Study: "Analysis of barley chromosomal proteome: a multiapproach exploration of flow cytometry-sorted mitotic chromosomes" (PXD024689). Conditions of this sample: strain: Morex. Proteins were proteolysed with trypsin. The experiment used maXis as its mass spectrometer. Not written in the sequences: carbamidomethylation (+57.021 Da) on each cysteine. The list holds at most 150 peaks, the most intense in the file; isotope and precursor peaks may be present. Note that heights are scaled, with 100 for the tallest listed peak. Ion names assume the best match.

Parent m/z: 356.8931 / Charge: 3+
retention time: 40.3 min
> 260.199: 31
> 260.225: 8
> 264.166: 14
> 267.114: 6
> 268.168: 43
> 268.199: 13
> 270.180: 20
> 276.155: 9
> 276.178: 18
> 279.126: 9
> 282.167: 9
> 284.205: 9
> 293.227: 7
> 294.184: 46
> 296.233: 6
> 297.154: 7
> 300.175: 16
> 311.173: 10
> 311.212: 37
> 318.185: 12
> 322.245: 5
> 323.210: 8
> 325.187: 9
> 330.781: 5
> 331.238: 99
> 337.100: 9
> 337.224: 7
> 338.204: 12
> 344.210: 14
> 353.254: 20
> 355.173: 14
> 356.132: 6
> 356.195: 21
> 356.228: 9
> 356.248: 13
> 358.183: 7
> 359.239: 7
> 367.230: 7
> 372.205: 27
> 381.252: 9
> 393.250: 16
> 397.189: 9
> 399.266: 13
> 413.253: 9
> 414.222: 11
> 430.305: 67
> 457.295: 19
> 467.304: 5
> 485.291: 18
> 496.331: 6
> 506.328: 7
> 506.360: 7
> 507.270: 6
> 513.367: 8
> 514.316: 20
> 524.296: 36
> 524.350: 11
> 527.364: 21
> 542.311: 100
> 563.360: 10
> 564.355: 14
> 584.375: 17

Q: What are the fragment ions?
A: 260.199: y2, 268.168: int(LGP), 325.187: int(GLGP), 331.238: y3, 344.210: a3, 372.205: b3, 381.252: int(PVAL), 430.305: y4, 457.295: a4, 485.291: b4, 514.316: a5, 524.296: b5-H2O, 527.364: y5, 542.311: b5, 584.375: y6

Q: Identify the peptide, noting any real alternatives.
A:
1. KWGLGPVALK (0.99)